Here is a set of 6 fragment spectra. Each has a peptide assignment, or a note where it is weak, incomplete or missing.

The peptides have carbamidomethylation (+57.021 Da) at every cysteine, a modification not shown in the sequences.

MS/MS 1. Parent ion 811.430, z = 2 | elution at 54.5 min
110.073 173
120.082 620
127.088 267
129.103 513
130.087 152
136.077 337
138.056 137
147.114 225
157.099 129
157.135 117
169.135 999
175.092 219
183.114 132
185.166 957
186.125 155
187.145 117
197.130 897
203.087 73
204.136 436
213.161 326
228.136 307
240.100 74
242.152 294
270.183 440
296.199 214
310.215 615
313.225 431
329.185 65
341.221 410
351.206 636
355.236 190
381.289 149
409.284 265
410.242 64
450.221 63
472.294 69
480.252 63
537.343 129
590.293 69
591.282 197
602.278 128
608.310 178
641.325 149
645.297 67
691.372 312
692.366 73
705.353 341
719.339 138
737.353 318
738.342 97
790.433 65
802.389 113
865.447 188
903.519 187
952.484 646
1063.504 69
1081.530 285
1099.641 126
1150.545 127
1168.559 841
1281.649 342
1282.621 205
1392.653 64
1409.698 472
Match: LVGALSESKEQEFGK
ID confidence: almost certain
Close rivals: -
PTMs: none
Theoretical neutral mass: 1620.8359 Da
Backbone bonds with an ion: 13 of 14
Residues the ladder does not order: L1-V2
What each peak is: 185.166 = a2, 1168.559 = y10, 952.484 = y8, 351.206 = y3, 120.082 = Imm-F, 129.103 = y1-H2O, 1409.698 = y13, 270.183 = b3, 204.136 = y2, 313.225 = a4, 341.221 = b4, 1281.649 = y11, 705.353 = y13++, 213.161 = b2, 737.353 = y6, 228.136 = internal VGA, 242.152 = internal GAL, 1081.530 = y9, 147.114 = y1, 591.282 = y5-NH3, 865.447 = y7, 608.310 = y5, 186.125 = y2-H2O, 130.087 = y1-NH3, 641.325 = y11++, 719.339 = y6-H2O, 157.099 = internal VG, 1150.545 = y10-H2O, 1063.504 = y9-H2O, 590.293 = y5-H2O, 329.185 = internal GALS, 480.252 = y4

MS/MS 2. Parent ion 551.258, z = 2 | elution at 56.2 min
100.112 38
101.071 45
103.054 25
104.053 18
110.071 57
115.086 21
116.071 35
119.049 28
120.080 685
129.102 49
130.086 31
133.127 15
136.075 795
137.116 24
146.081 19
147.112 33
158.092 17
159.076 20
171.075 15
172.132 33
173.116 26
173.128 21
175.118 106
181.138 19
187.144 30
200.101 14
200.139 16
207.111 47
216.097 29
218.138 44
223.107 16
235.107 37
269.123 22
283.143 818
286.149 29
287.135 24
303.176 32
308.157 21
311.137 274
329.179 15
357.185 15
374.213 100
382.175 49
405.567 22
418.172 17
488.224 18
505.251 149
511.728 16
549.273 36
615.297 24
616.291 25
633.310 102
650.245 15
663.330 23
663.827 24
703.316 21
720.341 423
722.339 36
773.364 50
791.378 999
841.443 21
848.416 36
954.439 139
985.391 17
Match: FYASQMAQR
ID confidence: almost certain
Close rivals: -
PTMs: none
Theoretical neutral mass: 1100.5073 Da
Backbone bonds with an ion: 8 of 8
Residues the ladder does not order: none
What each peak is: 791.378 = y7, 283.143 = a2, 136.075 = Imm-Y, 120.080 = Imm-F, 720.341 = y6, 311.137 = b2, 505.251 = y4, 954.439 = y8, 175.118 = y1, 633.310 = y5, 374.213 = y3, 773.364 = y7-H2O, 382.175 = b3, 207.111 = internal YA-CO, 101.071 = Imm-Q, 235.107 = internal YA, 303.176 = y2, 216.097 = internal SQ, 286.149 = y2-NH3, 287.135 = internal ASQ, 269.123 = internal ASQ-H2O, 703.316 = y6-NH3, 159.076 = internal AS, 104.053 = Imm-M, 488.224 = y4-NH3, 418.172 = internal ASQM, 158.092 = y1-NH3, 357.185 = y3-NH3, 200.101 = internal AQ

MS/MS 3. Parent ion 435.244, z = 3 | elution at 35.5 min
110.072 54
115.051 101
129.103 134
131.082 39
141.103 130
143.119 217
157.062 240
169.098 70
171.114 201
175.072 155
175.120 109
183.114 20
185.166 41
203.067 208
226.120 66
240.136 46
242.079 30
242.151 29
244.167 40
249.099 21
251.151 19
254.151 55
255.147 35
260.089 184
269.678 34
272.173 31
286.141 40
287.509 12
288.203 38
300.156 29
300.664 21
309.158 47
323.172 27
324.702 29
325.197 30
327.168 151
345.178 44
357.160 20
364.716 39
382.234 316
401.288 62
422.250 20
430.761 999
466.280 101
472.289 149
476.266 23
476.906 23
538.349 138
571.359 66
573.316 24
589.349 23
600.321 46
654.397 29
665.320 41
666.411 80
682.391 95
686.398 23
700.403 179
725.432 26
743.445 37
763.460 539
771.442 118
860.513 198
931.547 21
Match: SDGLAPPQHLIR
ID confidence: almost certain
Close rivals: -
PTMs: none
Theoretical neutral mass: 1302.7044 Da
Backbone bonds with an ion: 10 of 11
Residues the ladder does not order: S1-D2
What each peak is: 430.761 = y7++, 763.460 = y6, 382.234 = y6++, 143.119 = internal GL-CO, 203.067 = b2, 171.114 = internal GL, 860.513 = y7, 260.089 = b3, 175.072 = a2, 538.349 = y4, 141.103 = internal AP-CO, 175.120 = y1, 466.280 = y8++, 666.411 = y5, 169.098 = internal AP, 226.120 = internal PQ, 401.288 = y3, 110.072 = Imm-H, 286.141 = internal DGL, 288.203 = y2, 269.678 = y4++, 242.079 = b3-H2O, 325.197 = y5-NH3++, 242.151 = internal GLA, 323.172 = internal PPQ, 573.316 = internal PPQHL, 686.398 = internal PPQHLI, 476.266 = internal PQHL, 589.349 = internal PQHLI, 931.547 = y8, 422.250 = y7-NH3++, 251.151 = internal HL

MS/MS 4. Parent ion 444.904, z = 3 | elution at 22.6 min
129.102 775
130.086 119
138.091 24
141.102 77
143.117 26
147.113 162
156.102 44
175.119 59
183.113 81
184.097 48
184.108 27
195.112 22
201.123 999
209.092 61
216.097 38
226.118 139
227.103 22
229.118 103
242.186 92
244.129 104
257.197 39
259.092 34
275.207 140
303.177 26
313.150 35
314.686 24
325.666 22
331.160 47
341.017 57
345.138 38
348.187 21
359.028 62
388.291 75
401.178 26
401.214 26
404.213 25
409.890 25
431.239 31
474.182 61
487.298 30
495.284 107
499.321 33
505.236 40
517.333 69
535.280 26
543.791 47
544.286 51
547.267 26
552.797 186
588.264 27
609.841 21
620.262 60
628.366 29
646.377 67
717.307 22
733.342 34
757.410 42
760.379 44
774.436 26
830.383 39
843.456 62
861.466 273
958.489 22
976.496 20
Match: DLDKSQEEIKK
ID confidence: almost certain
Close rivals: -
PTMs: none
Theoretical neutral mass: 1331.6933 Da
Backbone bonds with an ion: 9 of 10
Residues the ladder does not order: D1-L2
What each peak is: 201.123 = a2, 129.102 = y1-H2O, 861.466 = y7, 552.797 = y9++, 147.113 = y1, 275.207 = y2, 130.086 = y1-NH3, 495.284 = y8++, 244.129 = internal DK, 229.118 = b2, 242.186 = internal IK, 388.291 = y3, 517.333 = y4, 646.377 = y5, 843.456 = y7-H2O, 474.182 = internal SQEE, 544.286 = y9-NH3++, 331.160 = internal DKS, 543.791 = y9-H2O++, 757.410 = y6-NH3, 257.197 = y2-H2O, 345.138 = internal SQE, 216.097 = internal SQ, 313.150 = internal DKS-H2O, 259.092 = internal EE, 499.321 = y4-H2O, 431.239 = y7++, 628.366 = y5-H2O, 774.436 = y6, 314.686 = y5-H2O++

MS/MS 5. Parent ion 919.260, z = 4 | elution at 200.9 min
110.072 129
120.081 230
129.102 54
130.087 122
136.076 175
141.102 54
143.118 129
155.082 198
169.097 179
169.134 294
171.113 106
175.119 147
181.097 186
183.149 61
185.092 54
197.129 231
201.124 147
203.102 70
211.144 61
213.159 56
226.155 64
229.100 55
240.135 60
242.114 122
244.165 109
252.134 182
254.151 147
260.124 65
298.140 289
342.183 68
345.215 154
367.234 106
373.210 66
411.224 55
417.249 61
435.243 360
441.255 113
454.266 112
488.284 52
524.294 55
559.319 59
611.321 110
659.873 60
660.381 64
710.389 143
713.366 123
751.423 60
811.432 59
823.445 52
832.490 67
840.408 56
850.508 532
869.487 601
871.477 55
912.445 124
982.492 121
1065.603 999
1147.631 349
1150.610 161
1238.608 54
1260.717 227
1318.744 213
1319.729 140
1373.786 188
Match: LGPVSPSLVPAEILPTAPMLVTGN(deam)PGVPVPAAAAAAAQK
ID confidence: more likely than not
Close rivals: LGPVSPSLVPAEILPTAPMLVTGNPGVPVPAAAAAAAQK as its M+1 isotope [less likely]
The 1 Da shift has two readings: isotope or deamidation.
What each peak is (best match): 1065.603 = y12, 869.487 = y10, 850.508 = b9, 435.243 = y10++, 1147.631 = b12, 169.134 = internal PV-CO, 298.140 = internal PAE, 197.129 = internal PV, 1260.717 = b13, 1318.744 = y15, 155.082 = internal GP, 1373.786 = b14, 169.097 = internal PA, 254.151 = internal GPV, 201.124 = internal SL, 1319.729 = y28-H2O++, 143.118 = a2, 130.087 = y1-NH3, 441.255 = internal PMLV, 454.266 = b5, 611.321 = internal PTAPML, 171.113 = b2, 367.234 = b4, 342.183 = internal PML, 832.490 = b9-H2O, 417.249 = y4, 183.149 = internal LP-CO, 211.144 = internal LP, 240.135 = internal PAA, 659.873 = y15++, 751.423 = b8, 559.319 = y6, 213.159 = internal LV, 229.100 = internal PM, 411.224 = internal PAEI, 141.102 = internal PA-CO, 129.102 = y1-H2O, 185.092 = internal SP, 488.284 = y5

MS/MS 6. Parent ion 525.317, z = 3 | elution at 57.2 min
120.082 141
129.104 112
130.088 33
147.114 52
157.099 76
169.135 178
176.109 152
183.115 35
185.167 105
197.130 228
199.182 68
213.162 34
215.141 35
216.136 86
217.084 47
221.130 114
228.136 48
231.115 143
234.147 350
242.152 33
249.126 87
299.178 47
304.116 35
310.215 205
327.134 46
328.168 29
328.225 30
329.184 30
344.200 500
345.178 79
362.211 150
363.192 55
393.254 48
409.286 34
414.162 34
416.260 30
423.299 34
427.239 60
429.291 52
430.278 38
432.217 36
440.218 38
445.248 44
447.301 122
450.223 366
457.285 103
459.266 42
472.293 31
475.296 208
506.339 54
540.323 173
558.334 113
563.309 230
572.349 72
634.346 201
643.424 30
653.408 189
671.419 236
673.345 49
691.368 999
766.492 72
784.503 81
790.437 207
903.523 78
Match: FTIIPVLVGALSESK
ID confidence: almost certain
Close rivals: -
PTMs: none
Theoretical neutral mass: 1572.9127 Da
Backbone bonds with an ion: 13 of 14
Residues the ladder does not order: F1-T2
What each peak is: 691.368 = y7, 344.200 = b3-H2O, 450.223 = y4, 234.147 = y2, 671.419 = b6, 563.309 = y5, 197.130 = internal PV, 475.296 = b4, 790.437 = y8, 310.215 = internal IPV, 634.346 = y6, 653.408 = b6-H2O, 169.135 = internal PV-CO, 362.211 = b3, 231.115 = b2-H2O, 120.082 = Imm-F, 447.301 = a4, 221.130 = a2, 129.104 = y1-H2O, 185.167 = internal VL-CO, 457.285 = b4-H2O, 249.126 = b2, 216.136 = y2-H2O, 784.503 = b7, 345.178 = y3-H2O, 903.523 = y9, 157.099 = internal VG, 766.492 = b7-H2O, 572.349 = b5, 363.192 = y3, 147.114 = y1, 228.136 = internal VGA, 217.084 = internal SE, 432.217 = y4-H2O, 215.141 = internal TI, 304.116 = internal SES, 213.162 = internal VL, 423.299 = internal IIPV, 409.286 = internal PVLV, 242.152 = internal GAL, 130.088 = y1-NH3, 329.184 = internal GALS, 328.225 = internal TII, 643.424 = a6

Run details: This one is from Homo sapiens. Fragmentation technique: HCD.